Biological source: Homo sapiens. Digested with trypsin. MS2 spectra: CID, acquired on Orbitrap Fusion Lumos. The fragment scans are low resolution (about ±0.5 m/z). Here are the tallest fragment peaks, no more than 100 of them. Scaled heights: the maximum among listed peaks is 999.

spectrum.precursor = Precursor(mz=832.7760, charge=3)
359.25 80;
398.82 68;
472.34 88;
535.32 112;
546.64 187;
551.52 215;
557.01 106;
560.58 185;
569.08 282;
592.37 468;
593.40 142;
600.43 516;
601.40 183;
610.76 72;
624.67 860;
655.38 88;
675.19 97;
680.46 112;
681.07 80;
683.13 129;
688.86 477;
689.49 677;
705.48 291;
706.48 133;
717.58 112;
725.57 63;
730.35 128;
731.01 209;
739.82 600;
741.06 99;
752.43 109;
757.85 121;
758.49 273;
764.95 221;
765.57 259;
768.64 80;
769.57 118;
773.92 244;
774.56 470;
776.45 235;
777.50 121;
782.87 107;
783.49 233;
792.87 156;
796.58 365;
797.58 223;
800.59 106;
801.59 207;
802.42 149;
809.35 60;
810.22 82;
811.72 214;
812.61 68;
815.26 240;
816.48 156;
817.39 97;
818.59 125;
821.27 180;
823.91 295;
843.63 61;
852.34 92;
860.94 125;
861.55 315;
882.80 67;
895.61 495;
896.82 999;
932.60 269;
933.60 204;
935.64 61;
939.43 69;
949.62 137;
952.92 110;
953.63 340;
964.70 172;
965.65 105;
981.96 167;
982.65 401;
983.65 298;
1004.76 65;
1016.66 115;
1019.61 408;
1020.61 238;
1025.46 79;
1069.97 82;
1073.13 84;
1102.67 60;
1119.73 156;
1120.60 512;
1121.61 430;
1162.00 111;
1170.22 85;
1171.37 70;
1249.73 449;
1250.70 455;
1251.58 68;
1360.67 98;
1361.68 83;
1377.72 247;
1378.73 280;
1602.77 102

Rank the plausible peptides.
(tmt)-ELQPVVSHQETSVGALGSLC(cam)R, probability 99%

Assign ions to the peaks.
{"y4": 535.32, "y5": 592.37, "y6": 705.48, "y7": 776.45, "y9": 932.60, "y10": 1019.61, "y11": 1120.60, "y12": 1249.73, "y13": 1377.72, "y14 2+": 757.85, "y15 2+": 801.59, "y20 2+": 1069.97, "b1": 359.25, "b2": 472.34, "b3": 600.43, "b5": 796.58, "b5 2+": 398.82, "b6": 895.61, "b7": 982.65, "b8": 1119.73, "b8 2+": 560.58, "b9 2+": 624.67, "b10 2+": 688.86, "b11 2+": 739.82, "b14 2+": 860.94, "b15 2+": 896.82, "b18 2+": 1025.46, "b20 2+": 1162.00, "y5 isotope": 593.40, "b3 isotope": 601.40, "y6 isotope": 706.48, "y7 isotope": 777.50, "b5 isotope": 797.58, "y9 isotope": 933.60, "b7 isotope": 983.65, "y10 isotope": 1020.61, "y11 isotope": 1121.61}

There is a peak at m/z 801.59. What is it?
Peak m/z 801.59 -> y15 2+: the last 15 residues (SHQETSVGALGSLCR), charge 2+.